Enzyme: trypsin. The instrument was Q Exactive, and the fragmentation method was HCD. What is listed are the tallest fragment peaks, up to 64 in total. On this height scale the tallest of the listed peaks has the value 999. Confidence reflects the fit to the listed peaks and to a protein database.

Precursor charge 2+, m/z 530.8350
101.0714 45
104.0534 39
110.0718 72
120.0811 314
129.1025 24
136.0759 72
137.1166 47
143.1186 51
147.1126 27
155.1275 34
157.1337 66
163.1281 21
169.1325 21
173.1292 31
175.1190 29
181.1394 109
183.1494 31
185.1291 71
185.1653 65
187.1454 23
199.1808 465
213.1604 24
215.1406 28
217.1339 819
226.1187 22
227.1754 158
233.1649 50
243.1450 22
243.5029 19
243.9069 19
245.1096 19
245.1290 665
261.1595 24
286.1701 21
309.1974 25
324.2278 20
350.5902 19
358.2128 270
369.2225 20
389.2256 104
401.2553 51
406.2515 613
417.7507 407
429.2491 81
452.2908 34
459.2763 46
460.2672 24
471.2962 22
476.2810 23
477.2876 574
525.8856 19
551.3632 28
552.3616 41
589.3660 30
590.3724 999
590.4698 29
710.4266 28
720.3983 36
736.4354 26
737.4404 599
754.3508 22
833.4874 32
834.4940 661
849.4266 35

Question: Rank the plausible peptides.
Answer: LLPFLAPGAR[Label:13C(6)]
Conf.: 0.99

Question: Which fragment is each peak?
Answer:
ion	m/z
y6	590.3724
internal PF-CO	217.1339
internal PF	245.1290
y8	834.4940
y4	406.2515
y7	737.4404
y5	477.2876
a2	199.1808
y8(2+)	417.7507
imm. F	120.0811
internal LPF	358.2128
b2	227.1754
y1	181.1394
y4-NH3	389.2256
internal PFLA	429.2491
internal LA	185.1291
internal LA-CO	157.1337
internal FL-CO	233.1649
y3	309.1974
internal FL	261.1595
internal APG	226.1187
b4	471.2962
y1-H2O	163.1281
b3	324.2278
y7(2+)	369.2225